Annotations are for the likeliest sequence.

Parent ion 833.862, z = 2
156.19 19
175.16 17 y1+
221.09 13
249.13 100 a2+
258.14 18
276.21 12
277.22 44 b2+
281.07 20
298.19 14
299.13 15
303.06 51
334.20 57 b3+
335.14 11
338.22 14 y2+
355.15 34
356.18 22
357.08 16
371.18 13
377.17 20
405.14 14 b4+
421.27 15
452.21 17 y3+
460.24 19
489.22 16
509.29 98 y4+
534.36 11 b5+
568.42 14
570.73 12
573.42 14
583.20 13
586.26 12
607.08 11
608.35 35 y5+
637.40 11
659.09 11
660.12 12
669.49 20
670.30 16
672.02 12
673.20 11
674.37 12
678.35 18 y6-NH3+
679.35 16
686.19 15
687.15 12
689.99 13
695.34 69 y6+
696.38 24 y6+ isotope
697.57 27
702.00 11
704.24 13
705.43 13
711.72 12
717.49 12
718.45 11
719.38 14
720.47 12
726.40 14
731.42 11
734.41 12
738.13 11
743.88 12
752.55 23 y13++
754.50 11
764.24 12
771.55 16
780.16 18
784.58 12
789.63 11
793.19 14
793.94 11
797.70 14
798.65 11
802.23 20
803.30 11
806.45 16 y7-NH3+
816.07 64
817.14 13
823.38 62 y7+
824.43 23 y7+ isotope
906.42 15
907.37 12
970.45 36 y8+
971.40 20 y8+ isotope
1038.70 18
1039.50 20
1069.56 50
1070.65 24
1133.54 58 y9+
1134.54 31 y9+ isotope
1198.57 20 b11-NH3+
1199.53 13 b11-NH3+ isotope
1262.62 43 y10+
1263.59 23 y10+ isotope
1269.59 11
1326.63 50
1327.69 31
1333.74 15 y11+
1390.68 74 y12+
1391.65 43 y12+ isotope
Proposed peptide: YLGAEYM[Oxidation]QSVGNM[Dioxidation]R (90%)
Modified residues: oxidation on M7 and dioxidation on M13
Elemental formula: C69H107N19O25S2
Monoisotopic mass: 1665.7127 Da
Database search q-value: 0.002
Order taken from the database: none

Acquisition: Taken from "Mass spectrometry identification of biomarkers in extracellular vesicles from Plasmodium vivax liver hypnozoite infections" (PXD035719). Sample details: material: plasma extracellular vesicles. Proteins were proteolysed with trypsin. Mass spectrometer: Orbitrap Fusion Lumos. Fragmentation method: HCD. Expect fragment mass errors of up to 0.5 m/z.